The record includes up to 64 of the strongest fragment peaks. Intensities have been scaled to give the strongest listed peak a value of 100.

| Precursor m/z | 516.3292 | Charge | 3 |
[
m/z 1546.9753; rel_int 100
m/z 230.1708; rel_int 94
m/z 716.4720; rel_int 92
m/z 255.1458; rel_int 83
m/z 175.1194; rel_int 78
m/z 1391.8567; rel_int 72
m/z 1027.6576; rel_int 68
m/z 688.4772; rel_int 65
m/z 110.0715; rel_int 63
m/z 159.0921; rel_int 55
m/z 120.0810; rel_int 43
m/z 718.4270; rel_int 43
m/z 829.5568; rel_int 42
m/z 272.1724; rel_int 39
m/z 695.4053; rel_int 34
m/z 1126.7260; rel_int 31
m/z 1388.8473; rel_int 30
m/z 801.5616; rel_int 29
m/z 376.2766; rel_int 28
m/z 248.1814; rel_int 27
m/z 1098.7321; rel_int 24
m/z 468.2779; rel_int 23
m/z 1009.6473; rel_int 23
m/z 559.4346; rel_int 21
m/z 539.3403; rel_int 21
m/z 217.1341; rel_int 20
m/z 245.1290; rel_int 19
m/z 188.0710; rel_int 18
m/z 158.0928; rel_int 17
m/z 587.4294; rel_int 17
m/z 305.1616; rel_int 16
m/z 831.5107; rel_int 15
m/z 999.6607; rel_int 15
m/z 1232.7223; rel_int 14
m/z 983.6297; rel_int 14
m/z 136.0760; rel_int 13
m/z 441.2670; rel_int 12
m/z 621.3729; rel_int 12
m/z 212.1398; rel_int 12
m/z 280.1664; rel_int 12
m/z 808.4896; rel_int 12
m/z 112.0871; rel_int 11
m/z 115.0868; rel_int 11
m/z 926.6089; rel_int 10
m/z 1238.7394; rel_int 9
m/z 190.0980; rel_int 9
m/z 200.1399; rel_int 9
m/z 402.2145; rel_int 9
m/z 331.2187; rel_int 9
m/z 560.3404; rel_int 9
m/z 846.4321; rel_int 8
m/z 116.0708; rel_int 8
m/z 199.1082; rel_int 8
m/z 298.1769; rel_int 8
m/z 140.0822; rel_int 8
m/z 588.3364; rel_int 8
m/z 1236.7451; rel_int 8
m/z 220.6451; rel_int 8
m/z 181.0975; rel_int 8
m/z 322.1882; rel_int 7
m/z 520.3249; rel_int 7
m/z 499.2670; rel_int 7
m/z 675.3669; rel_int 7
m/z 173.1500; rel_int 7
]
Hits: {"[TMT6plex]-K[TMT6plex]ELPTVVFR": "very strong, 99%"}
Modified residues: a TMT 6/10/11-plex tag on the N-terminus and a TMT 6/10/11-plex tag on K1
Molecular formula: C67[13C]8H125N15[15N]2O17
Precursor mass error: +0.6 ppm
Intensity explained: 54%
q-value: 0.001
Protein match: Guanine nucleotide-binding protein-like 3 (GNL3, Q9BVP2)
Measured neutral mass: 1545.966 Da
Residues whose order the peaks leave open: none
Annotated peaks:
[
m/z 1546.9753; rel_int 100; annotation precursor
m/z 230.1708; rel_int 94; annotation intact tag
m/z 716.4720; rel_int 92; annotation b2
m/z 255.1458; rel_int 83; annotation ?
m/z 175.1194; rel_int 78; annotation y1
m/z 1391.8567; rel_int 72; annotation ?
m/z 1027.6576; rel_int 68; annotation b5
m/z 688.4772; rel_int 65; annotation a2
m/z 110.0715; rel_int 63; annotation ?
m/z 159.0921; rel_int 55; annotation ?
m/z 120.0810; rel_int 43; annotation F immonium
m/z 718.4270; rel_int 43; annotation y6
m/z 829.5568; rel_int 42; annotation b3
m/z 272.1724; rel_int 39; annotation ?
m/z 695.4053; rel_int 34; annotation ?
m/z 1126.7260; rel_int 31; annotation b6
m/z 1388.8473; rel_int 30; annotation ?
m/z 801.5616; rel_int 29; annotation a3
m/z 376.2766; rel_int 28; annotation ?
m/z 248.1814; rel_int 27; annotation ?
m/z 1098.7321; rel_int 24; annotation a6
m/z 468.2779; rel_int 23; annotation ?
m/z 1009.6473; rel_int 23; annotation b5-H2O
m/z 559.4346; rel_int 21; annotation a1
m/z 539.3403; rel_int 21; annotation ?
m/z 217.1341; rel_int 20; annotation ?
m/z 245.1290; rel_int 19; annotation ?
m/z 188.0710; rel_int 18; annotation ?
m/z 158.0928; rel_int 17; annotation y1-NH3
m/z 587.4294; rel_int 17; annotation b1
m/z 305.1616; rel_int 16; annotation y2-NH3
m/z 831.5107; rel_int 15; annotation y7
m/z 999.6607; rel_int 15; annotation a5
m/z 1232.7223; rel_int 14; annotation ?
m/z 983.6297; rel_int 14; annotation ?
m/z 136.0760; rel_int 13; annotation ?
m/z 441.2670; rel_int 12; annotation ?
m/z 621.3729; rel_int 12; annotation y5
m/z 212.1398; rel_int 12; annotation ?
m/z 280.1664; rel_int 12; annotation internal PTV-H2O
m/z 808.4896; rel_int 12; annotation ?
m/z 112.0871; rel_int 11; annotation R-NH3 immonium
m/z 115.0868; rel_int 11; annotation ?
m/z 926.6089; rel_int 10; annotation b4
m/z 1238.7394; rel_int 9; annotation ?
m/z 190.0980; rel_int 9; annotation ?
m/z 200.1399; rel_int 9; annotation ?
m/z 402.2145; rel_int 9; annotation ?
m/z 331.2187; rel_int 9; annotation ?
m/z 560.3404; rel_int 9; annotation ?
m/z 846.4321; rel_int 8; annotation ?
m/z 116.0708; rel_int 8; annotation ?
m/z 199.1082; rel_int 8; annotation ?
m/z 298.1769; rel_int 8; annotation internal PTV
m/z 140.0822; rel_int 8; annotation ?
m/z 588.3364; rel_int 8; annotation ?
m/z 1236.7451; rel_int 8; annotation ?
m/z 220.6451; rel_int 8; annotation ?
m/z 181.0975; rel_int 8; annotation ?
m/z 322.1882; rel_int 7; annotation y2
m/z 520.3249; rel_int 7; annotation y4
m/z 499.2670; rel_int 7; annotation ?
m/z 675.3669; rel_int 7; annotation ?
m/z 173.1500; rel_int 7; annotation ?
]

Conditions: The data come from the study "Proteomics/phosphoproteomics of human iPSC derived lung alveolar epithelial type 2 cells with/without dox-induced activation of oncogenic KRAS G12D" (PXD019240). Source species: Homo sapiens. Sample details: strain: iPSC line with NKX2-1 GFP and SFTPC tdTomato reporters; material: iPSC-derived alveolar epithelial type 2 cells; genotype: doxycycline-inducible KRAS G12D in AAVS1; extract: whole proteome; tmt mix: doxycycline vs vehicle. Proteins were cut into peptides with trypsin. Acquisition instrument: Q Exactive HF-X. Fragments with a clear isotope pattern were recalculated as singly charged ions.